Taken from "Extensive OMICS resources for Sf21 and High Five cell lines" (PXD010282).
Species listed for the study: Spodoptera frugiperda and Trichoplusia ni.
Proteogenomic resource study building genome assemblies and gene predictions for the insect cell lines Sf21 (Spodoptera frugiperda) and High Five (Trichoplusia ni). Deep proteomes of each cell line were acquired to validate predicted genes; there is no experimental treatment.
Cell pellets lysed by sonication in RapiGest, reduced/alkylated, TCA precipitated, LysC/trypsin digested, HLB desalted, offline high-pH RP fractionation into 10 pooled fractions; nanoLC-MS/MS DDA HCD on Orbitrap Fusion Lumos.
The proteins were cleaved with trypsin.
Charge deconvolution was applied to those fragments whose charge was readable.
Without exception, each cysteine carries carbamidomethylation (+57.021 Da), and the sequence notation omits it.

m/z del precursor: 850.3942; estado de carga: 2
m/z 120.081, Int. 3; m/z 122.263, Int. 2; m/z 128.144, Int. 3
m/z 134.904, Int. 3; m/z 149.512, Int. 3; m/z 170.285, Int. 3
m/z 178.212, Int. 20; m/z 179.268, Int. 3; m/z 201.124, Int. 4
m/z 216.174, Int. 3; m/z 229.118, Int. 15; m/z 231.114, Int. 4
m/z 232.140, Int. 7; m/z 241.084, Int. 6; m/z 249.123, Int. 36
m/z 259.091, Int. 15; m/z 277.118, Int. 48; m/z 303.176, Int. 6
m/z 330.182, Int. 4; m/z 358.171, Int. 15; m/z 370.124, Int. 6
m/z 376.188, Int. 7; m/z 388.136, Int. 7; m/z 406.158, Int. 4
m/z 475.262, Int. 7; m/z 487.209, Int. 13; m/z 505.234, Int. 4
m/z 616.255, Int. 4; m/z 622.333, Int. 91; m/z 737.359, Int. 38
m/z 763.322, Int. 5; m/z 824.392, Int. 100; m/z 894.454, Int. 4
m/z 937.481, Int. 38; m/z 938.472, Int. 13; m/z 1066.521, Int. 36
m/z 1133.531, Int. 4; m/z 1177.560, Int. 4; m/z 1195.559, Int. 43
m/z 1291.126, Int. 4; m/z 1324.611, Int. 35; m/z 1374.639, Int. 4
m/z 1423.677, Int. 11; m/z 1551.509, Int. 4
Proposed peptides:
1. EFVEEEISN[Deamidated]FTAAGR (prob. 99%)
Mods: deamidation on N9 | Calculated mass: 1698.7737 Da | Precursor error: +0.1 ppm | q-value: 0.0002 | Precursor neutral mass: 1698.774 Da | Order not shown by the fragments: E1-F2, T11-A12, G14-R15
Assigned peaks: {"y2": 232.140, "y3": 303.176, "y5": 475.262, "y6": 622.333, "y7": 737.359, "y8": 824.392, "y9": 937.481, "y10": 1066.521, "y11": 1195.559, "y12": 1324.611, "y13": 1423.677, "b2": 277.118, "b3": 376.188, "b4": 505.234, "b6": 763.322, "y11-H2O": 1177.560, "b3-H2O": 358.171, "b4-H2O": 487.209, "b5-H2O": 616.255, "a2": 249.123, "int IS": 201.124, "int VE": 229.118, "int EE-H2O": 241.084, "int EE": 259.091, "int EEE-H2O": 370.124, "int EEE": 388.136, "imm(F)": 120.081}